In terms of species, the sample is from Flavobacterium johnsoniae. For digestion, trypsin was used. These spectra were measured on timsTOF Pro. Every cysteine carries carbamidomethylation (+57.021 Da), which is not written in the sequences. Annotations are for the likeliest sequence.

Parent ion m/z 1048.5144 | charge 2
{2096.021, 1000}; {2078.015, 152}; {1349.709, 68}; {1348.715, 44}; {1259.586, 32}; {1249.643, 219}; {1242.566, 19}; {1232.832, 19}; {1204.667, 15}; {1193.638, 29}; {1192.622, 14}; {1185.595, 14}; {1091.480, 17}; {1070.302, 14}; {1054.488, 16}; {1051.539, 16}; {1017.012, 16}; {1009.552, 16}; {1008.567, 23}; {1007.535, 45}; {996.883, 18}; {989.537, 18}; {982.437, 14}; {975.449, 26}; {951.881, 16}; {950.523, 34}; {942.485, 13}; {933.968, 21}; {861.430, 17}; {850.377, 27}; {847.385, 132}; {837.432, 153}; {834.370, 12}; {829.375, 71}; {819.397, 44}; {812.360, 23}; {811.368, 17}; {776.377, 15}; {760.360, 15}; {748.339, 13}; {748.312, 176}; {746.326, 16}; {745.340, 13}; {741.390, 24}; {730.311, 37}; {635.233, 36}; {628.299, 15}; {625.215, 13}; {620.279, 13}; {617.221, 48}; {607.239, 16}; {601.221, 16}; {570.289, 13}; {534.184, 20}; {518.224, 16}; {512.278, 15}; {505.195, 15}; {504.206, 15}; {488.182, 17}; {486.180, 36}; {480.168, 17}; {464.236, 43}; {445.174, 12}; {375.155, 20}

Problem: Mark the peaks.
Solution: 375.155 = b4, 464.236 = y4, 486.180 = b5-H2O, 607.239 = a6, 617.221 = b6-H2O, 635.233 = b6, 730.311 = b7-H2O, 748.312 = b7, 819.397 = a8, 829.375 = b8-H2O, 837.432 = y7, 847.385 = b8, 861.430 = y16++, 950.523 = y8, 975.449 = b10, 989.537 = y9-H2O, 1007.535 = y9, 1192.622 = y11, 1242.566 = b13-NH3, 1249.643 = y12, 1259.586 = b13, 1348.715 = y13, 1349.709 = y13 iso1, 2096.021 = p

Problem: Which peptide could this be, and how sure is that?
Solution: TESGEMIVGANGLPLYTDTK - 0.99

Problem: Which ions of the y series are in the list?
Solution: y4, y7, y8, y9, y11, y12, y13 and y16.

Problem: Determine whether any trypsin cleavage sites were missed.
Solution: No missed cleavages.

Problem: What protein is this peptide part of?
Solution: TonB-linked outer membrane protein, SusC/RagA family (SAMN05444388_10231, A0A1M5IDF3), residues 830 to 849.

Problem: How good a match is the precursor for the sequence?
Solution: Taking 1048.5144 as the calculated m/z, the error equals 0.0 ppm.